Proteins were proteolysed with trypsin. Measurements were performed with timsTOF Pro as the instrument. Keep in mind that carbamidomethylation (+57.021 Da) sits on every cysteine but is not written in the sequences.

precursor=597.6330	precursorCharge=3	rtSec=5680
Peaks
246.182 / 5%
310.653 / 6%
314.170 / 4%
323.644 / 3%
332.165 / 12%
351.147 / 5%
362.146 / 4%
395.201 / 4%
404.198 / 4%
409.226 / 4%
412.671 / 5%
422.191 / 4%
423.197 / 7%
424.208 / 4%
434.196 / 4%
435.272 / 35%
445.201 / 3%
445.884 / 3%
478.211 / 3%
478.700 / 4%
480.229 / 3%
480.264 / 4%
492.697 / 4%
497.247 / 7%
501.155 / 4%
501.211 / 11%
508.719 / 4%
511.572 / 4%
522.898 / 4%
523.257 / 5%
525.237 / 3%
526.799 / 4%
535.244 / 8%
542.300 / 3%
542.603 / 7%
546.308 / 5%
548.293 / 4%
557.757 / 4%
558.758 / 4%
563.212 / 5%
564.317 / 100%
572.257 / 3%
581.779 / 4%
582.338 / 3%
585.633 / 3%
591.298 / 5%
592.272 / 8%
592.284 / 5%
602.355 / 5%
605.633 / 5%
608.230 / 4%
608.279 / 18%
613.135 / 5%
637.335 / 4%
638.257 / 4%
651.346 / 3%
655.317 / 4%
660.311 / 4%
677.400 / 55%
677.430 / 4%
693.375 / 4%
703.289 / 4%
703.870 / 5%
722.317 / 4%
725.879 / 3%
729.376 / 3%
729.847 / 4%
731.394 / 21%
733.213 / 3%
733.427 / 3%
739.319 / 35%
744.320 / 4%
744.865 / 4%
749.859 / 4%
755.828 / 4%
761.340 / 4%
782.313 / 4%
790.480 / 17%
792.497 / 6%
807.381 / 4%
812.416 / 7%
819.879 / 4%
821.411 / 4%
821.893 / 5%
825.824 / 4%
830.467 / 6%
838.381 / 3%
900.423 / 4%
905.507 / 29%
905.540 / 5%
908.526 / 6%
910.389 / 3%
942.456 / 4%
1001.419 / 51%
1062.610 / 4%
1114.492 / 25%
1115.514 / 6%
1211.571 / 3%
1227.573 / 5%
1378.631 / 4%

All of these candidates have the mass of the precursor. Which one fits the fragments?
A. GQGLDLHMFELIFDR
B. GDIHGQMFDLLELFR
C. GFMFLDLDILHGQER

The answer is B. Ion matches (b and y): 0 for A, 15 for B and 0 for C.

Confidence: firm, 99%
Labelled peaks:
- y4, 564.32
- y5, 677.40
- b9, 1001.42
- y3, 435.27
- b7, 739.32
- y7, 905.51
- b10, 1114.49
- b6, 608.28
- y6, 790.48
- b9^2, 501.21
- b4, 423.20
- y4-H2O, 546.31
- b11, 1227.57
- y8^2, 526.80
- a4, 395.20
- y12-NH3^2, 744.87
- b10^2, 557.76
- b9-NH3^2, 492.70
- b5, 480.23